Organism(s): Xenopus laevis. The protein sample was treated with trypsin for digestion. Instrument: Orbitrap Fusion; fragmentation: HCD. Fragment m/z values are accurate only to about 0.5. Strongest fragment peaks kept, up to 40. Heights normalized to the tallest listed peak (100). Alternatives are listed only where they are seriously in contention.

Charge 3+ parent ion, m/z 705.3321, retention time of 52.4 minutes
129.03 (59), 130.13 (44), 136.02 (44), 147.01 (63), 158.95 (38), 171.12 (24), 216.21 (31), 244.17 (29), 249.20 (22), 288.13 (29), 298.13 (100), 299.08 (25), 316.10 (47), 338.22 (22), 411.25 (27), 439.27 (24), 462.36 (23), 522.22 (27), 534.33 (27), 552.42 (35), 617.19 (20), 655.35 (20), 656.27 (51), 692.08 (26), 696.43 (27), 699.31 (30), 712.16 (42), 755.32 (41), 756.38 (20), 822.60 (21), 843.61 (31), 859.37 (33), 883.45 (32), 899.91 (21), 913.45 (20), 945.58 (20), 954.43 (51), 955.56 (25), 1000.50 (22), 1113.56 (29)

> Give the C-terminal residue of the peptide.
R, arginine.

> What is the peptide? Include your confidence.
WELSSEGEEIAQVGSHEAR
Match probability: 98%

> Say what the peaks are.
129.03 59 ?
130.13 44 ?
136.02 44 ?
147.01 63 ?
158.95 38 immonium W
171.12 24 ?
216.21 31 ?
244.17 29 ?
249.20 22 ?
288.13 29 a2
298.13 100 ?
299.08 25 ?
316.10 47 b2
338.22 22 ?
411.25 27 b3-18
439.27 24 ?
462.36 23 ?
522.22 27 ?
534.33 27 y10(2+)
552.42 35 ?
617.19 20 ?
655.35 20 ?
656.27 51 y6
692.08 26 y13(2+)
696.43 27 ?
699.31 30 p-18(3+)
712.16 42 ?
755.32 41 y7
756.38 20 ?
822.60 21 ?
843.61 31 y16(2+)
859.37 33 ?
883.45 32 y8
899.91 21 y17(2+)
913.45 20 ?
945.58 20 ?
954.43 51 y9
955.56 25 y9 13C
1000.50 22 ?
1113.56 29 ?

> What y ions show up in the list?
y6, y7, y8, y9, y10, y13, y16 and y17.

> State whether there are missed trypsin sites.
No, none.